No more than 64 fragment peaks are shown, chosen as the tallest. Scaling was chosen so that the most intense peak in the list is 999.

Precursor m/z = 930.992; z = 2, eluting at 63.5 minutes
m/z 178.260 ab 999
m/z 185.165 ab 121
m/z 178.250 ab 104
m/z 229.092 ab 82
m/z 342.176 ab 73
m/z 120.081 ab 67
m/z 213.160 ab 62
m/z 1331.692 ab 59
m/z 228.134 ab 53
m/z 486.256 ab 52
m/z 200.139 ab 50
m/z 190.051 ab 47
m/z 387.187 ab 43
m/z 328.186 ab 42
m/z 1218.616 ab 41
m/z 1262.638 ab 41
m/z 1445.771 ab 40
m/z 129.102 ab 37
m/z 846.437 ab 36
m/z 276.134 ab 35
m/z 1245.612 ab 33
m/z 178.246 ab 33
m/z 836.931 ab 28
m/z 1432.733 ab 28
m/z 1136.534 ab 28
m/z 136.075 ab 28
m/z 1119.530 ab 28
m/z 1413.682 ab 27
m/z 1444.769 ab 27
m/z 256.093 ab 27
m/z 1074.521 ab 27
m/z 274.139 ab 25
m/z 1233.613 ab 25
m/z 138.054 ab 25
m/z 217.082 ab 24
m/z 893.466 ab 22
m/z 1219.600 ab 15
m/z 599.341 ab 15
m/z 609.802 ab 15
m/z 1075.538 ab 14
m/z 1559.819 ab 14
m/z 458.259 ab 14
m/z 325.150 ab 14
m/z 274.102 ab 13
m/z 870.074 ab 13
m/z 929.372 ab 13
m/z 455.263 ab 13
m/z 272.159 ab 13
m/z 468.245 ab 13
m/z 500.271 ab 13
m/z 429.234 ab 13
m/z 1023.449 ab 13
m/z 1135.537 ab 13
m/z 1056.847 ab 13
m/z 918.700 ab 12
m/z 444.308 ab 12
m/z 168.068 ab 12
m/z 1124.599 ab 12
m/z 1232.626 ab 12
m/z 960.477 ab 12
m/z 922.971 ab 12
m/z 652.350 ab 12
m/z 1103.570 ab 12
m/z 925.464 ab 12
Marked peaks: {"1262.638": "y12", "1432.733": "y14", "213.160": "b2", "328.186": "b3", "429.234": "b4", "486.256": "b5", "599.341": "b6", "1103.570": "b11", "1218.616": "b12", "609.802": "b12++", "1331.692": "b13", "1444.769": "b14", "836.931": "b16++", "893.466": "b17++", "1245.612": "y12-NH3", "468.245": "b5-H2O", "185.165": "a2", "458.259": "a5", "228.134": "internal-GIG", "256.093": "internal-DTG-H2O", "272.159": "internal-TGI", "274.102": "internal-DTG", "342.176": "internal-INN", "387.187": "internal-DTGI", "455.263": "internal-LINN", "1445.771": "b14 iso1"}
Peptide: IVDTGIGM[+15.9949]TKADLINNLG, 0.75; or LVDTGIGM[+15.9949]TKADLINNLG, 0.25
Measured neutral mass: 1859.969 Da

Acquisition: Material from Homo sapiens was analysed. The sample: material: brain tumor tissue; clinical group: medulloblastoma; extract: HLA class II immunoprecipitation (Tü39 and L243). Peptides analyzed as is, no protease digest. Instrument used: Orbitrap Fusion Lumos. Fragmentation used: HCD.